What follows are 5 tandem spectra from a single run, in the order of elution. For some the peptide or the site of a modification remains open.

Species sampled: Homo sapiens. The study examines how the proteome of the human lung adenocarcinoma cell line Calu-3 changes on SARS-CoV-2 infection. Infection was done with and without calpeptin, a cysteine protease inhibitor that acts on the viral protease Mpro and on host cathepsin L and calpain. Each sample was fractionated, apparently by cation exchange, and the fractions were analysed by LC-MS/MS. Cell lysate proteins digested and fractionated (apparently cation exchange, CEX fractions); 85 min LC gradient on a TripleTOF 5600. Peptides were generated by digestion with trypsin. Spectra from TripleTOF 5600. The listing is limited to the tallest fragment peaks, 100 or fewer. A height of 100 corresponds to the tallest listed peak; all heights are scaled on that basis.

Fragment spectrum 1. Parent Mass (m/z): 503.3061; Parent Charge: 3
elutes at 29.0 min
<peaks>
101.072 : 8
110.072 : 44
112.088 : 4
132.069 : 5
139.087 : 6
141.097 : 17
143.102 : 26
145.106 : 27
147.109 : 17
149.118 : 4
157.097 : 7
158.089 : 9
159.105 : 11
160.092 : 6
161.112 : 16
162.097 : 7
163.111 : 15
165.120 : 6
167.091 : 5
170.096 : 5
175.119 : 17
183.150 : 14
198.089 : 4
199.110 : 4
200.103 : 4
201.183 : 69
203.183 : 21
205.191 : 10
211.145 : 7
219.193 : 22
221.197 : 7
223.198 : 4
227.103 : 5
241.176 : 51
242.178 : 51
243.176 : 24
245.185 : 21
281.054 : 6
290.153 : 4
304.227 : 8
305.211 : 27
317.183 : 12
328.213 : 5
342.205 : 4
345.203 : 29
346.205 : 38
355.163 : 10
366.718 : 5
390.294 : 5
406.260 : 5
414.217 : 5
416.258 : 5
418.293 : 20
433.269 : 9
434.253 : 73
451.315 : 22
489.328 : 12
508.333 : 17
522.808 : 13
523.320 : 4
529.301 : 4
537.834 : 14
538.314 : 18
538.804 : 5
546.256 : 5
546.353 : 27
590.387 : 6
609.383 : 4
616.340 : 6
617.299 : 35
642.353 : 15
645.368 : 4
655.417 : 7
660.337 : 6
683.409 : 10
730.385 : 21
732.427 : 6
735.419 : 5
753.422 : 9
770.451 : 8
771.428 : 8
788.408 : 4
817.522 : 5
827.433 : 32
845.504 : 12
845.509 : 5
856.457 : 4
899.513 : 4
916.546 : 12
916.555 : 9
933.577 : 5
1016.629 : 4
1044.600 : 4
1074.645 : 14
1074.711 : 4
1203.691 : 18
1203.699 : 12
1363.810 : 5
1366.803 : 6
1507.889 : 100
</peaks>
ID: unassigned

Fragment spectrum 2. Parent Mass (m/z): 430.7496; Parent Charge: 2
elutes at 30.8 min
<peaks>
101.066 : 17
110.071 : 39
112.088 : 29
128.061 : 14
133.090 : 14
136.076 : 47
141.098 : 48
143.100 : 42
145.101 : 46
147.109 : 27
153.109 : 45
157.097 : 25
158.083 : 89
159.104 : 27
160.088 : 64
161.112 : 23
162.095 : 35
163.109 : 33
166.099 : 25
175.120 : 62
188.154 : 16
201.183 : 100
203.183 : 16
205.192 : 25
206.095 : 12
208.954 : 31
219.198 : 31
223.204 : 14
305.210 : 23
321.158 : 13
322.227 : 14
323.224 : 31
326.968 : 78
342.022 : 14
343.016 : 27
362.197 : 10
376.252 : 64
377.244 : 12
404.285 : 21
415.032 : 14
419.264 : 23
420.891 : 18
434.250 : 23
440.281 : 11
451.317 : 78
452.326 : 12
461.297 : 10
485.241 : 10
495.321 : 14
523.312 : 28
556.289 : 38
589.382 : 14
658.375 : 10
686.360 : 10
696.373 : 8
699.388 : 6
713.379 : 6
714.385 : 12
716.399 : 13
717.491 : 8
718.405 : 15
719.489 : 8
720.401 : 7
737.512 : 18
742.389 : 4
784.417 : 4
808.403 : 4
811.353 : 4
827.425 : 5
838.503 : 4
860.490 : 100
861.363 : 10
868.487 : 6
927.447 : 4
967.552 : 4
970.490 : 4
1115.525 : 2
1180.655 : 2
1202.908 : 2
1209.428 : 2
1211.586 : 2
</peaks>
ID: not identified

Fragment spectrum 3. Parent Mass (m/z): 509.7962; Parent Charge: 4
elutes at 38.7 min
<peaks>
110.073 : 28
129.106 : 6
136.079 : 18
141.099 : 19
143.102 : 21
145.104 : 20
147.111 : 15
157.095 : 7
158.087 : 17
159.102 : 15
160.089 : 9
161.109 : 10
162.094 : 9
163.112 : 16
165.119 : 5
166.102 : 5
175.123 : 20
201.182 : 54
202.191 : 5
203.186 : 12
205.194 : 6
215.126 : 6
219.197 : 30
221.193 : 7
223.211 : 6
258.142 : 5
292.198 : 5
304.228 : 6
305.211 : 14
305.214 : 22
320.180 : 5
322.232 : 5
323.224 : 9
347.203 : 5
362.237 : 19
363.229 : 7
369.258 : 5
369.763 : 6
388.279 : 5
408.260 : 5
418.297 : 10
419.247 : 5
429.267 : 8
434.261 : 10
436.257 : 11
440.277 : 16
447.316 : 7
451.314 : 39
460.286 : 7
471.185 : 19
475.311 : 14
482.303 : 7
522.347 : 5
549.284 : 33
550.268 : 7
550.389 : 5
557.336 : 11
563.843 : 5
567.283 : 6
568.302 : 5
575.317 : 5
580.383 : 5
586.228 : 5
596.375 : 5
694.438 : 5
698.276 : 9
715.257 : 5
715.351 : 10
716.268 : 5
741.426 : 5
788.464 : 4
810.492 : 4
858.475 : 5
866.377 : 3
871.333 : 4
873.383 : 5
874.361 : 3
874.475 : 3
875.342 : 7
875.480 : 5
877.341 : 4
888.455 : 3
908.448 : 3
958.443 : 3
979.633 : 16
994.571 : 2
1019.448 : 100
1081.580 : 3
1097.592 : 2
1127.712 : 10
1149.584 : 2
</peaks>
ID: unassigned

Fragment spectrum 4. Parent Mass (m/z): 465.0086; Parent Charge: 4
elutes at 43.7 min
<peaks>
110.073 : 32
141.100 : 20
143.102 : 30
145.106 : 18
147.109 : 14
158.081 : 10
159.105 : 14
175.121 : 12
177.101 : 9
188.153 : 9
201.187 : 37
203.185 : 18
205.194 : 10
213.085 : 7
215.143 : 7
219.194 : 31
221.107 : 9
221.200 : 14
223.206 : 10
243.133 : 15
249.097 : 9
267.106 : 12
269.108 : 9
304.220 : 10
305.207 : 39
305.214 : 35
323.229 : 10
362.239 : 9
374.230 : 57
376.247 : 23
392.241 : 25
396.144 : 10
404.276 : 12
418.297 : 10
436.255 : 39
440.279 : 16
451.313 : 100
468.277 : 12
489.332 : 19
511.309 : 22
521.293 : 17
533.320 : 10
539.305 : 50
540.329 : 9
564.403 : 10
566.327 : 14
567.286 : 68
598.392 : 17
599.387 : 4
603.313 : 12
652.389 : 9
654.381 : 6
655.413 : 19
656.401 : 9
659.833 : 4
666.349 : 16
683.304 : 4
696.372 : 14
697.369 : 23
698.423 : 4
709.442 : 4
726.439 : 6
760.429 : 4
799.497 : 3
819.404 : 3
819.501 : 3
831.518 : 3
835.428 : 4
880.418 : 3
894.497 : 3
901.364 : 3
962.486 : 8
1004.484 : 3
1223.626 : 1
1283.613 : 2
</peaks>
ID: not identified

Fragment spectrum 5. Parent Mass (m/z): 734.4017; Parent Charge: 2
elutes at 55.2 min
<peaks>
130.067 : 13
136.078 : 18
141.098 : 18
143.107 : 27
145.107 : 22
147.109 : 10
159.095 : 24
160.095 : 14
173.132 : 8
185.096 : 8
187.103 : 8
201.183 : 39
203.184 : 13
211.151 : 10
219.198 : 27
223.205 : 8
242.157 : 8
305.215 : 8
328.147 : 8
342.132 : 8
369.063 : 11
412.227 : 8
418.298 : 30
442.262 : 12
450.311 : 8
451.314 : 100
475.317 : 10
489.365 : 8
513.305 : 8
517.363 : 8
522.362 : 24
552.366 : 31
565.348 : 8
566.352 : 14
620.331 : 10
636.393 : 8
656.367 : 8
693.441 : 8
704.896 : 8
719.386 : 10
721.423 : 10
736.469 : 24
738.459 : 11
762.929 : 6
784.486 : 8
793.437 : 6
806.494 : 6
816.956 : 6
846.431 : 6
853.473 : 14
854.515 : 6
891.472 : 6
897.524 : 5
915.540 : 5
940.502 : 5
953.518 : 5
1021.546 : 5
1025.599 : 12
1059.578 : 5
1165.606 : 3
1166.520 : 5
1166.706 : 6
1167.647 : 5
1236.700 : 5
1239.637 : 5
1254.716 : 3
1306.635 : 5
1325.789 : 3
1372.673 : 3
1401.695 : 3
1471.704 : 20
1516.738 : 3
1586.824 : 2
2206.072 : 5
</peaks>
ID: no peptide assigned